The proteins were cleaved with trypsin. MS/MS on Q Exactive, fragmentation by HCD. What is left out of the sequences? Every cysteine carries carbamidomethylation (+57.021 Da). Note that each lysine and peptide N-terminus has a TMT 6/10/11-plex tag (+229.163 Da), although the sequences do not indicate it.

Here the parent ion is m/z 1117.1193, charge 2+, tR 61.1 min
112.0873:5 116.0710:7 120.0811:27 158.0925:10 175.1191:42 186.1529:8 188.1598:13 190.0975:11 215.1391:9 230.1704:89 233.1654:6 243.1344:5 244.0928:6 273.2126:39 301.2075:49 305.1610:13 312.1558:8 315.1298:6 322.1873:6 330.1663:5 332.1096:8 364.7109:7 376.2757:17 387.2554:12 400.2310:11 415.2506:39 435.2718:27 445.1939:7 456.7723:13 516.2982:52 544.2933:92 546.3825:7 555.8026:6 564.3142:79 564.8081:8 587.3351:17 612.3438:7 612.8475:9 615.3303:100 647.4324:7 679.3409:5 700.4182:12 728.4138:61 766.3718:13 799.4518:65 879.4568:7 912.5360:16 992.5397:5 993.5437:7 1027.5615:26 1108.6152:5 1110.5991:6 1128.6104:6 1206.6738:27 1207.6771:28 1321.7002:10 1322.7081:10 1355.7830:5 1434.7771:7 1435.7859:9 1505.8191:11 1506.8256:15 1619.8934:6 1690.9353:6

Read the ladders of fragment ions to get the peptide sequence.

Charge 2+ and m/z 1117.1193 put the neutral mass of the precursor at 2232.224 Da.

Here is the y series, read from the C-terminus and starting from water plus a proton (19.018):
y1 175.1191: +156.1013 = R
y2 322.1873: +147.0682 = F
y3 435.2718: +113.0845 = L/I
y4 564.3142: +129.0424 = E
y5 679.3409: +115.0267 = D
y6 766.3718: +87.0309 = S
y7 879.4568: +113.0850 = L/I
y8 992.5397: +113.0829 = L/I
y10 1206.6738: +214.1341 = maybe L/I + T; order not shown
y11 1321.7002: +115.0264 = D
y12 1434.7771: +113.0769 = L/I
y13 1505.8191: +71.0420 = A
Delta (MH+ - last y): 727.41 = a stretch of undetermined residues

b series, N-terminal end first, starting from the mass of a proton (1.007):
b1 301.2075: +300.2002 = A with the terminal +229.16
b2 415.2506: +114.0431 = N
b3 544.2933: +129.0427 = E
b4 615.3303: +71.0370 = A
b5 728.4138: +113.0835 = L/I
b6 799.4518: +71.0380 = A
b7 912.5360: +113.0842 = L/I
b8 1027.5615: +115.0255 = D
b9 1128.6104: +101.0489 = T

b 1128.6104 plus y 992.5397 differs from the neutral mass plus two protons by 113.09 = L/I

The matching sequence is ANEALAIDTLLISDELFR, which has a calculated mass of 2232.220 Da. The steps do not tell L from I, so the letters chosen there are not shown by the ladders.

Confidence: secure, 99%
Matched peaks:
- y1+, 175.1191
- y2+, 322.1873
- y3+, 435.2718
- y4+, 564.3142
- y5+, 679.3409
- y6+, 766.3718
- y7+, 879.4568
- y8+, 992.5397
- y10+, 1206.6738
- y11+, 1321.7002
- y12+, 1434.7771
- y13+, 1505.8191
- b1+, 301.2075
- b2+, 415.2506
- b3+, 544.2933
- b4+, 615.3303
- b5+, 728.4138
- b6+, 799.4518
- b7+, 912.5360
- b8+, 1027.5615
- b9+, 1128.6104
- y1-NH3+, 158.0925
- y2-NH3+, 305.1610
- b9-H2O+, 1110.5991
- a1+, 273.2126
- a2+, 387.2554
- a3+, 516.2982
- a4+, 587.3351
- a5+, 700.4182
- int. TL, 215.1391
- int. EL, 243.1344
- int. NE, 244.0928
- int. IDT-H2O, 312.1558
- int. NEA, 315.1298
- int. IDT, 330.1663
- int. SDE, 332.1096
- int. ISDE, 445.1939
- immonium R-NH3, 112.0873
- immonium F, 120.0811
- intact tag, 230.1704
- y10+ isotope, 1207.6771
- y11+ isotope, 1322.7081
- y12+ isotope, 1435.7859
- y13+ isotope, 1506.8256